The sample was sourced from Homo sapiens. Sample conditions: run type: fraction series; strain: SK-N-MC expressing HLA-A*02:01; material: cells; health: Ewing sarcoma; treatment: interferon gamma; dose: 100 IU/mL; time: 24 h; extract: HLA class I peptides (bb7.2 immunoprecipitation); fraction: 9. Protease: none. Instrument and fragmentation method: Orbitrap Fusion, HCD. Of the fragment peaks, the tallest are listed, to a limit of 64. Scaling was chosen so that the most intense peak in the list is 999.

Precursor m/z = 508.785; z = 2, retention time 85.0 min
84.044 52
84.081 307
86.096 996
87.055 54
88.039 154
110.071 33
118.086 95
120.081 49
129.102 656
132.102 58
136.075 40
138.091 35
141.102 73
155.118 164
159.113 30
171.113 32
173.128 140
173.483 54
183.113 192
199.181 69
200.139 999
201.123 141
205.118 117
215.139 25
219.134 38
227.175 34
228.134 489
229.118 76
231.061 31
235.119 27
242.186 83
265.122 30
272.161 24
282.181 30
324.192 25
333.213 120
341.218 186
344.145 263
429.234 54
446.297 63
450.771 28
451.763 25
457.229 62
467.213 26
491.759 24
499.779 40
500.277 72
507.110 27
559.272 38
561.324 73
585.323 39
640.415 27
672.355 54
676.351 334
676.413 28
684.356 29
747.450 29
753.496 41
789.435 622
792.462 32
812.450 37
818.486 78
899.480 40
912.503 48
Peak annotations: 118.086: y1, 205.118: y2, 333.213: y3, 446.297: y4, 561.324: y5, 676.351: y6, 789.435: y7, 451.763: y8^2, 228.134: b2, 341.218: b3, 684.356: b6, 812.450: b7, 899.480: b8, 215.139: y4-17^2, 272.161: y5-18^2, 324.192: b3-17, 87.055: a1, 200.139: a2, 499.779: precursor-18^2, 199.181: internal-LL-28, 201.123: internal-LD-28, 227.175: internal-LL, 229.118: internal-LD, 231.061: internal-DD, 242.186: internal-LK, 344.145: internal-LDD, 457.229: internal-LLDD, 84.081: imm. K-17, 86.096: imm. L/I, 88.039: imm. D
Peptide: NLLDDLKSV (99%)
PTMs: none
Calculated monoisotopic mass: 1015.5550 Da
Share of listed intensity explained: 70%
Bond coverage: 8 of 8
Protein: 26S proteasome non-ATPase regulatory subunit 5 (PSMD5, Q16401)
Protein's organism: Homo sapiens